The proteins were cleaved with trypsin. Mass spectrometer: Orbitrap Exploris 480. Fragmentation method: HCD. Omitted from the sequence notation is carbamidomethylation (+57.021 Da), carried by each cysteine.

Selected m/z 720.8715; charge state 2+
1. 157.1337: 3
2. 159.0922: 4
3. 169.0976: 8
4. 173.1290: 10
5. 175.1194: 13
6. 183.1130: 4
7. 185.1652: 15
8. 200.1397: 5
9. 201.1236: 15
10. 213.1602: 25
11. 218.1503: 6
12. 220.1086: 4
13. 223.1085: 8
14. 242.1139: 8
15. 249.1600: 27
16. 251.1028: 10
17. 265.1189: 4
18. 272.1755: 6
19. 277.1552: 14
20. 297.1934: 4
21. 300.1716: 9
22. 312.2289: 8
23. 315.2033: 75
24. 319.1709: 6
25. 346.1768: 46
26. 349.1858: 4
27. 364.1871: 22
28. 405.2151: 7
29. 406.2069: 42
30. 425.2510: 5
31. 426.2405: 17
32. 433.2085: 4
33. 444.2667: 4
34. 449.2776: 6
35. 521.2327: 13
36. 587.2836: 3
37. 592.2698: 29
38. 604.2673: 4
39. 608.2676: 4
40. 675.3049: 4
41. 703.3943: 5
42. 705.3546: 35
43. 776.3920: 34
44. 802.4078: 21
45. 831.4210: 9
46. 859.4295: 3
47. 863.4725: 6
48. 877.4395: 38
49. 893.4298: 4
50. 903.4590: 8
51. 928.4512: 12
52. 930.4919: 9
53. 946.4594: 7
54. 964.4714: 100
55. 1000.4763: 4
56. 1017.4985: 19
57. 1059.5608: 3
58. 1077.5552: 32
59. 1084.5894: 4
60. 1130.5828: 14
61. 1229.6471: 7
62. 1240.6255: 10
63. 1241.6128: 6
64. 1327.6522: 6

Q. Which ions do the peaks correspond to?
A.
y1	175.1194
y3	319.1709
y4	406.2069
y5	521.2327
y6	592.2698
y7	705.3546
y8	776.3920
y9	877.4395
y10	964.4714
y11	1077.5552
y12	1240.6255
y13	1327.6522
b2	201.1236
b3	364.1871
y9-H2O	859.4295
y10-H2O	946.4594
b2-H2O	183.1130
b3-H2O	346.1768
a2	173.1290
internal SY-CO	223.1085
internal YL-CO	249.1600
internal SY	251.1028
internal YL	277.1552

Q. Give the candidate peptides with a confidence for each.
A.
1) LSYLSTALADSGSR (prob. 99%)

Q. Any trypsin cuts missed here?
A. Zero.

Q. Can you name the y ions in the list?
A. y1, y3, y4, y5, y6, y7, y8, y9, y10, y11, y12 and y13.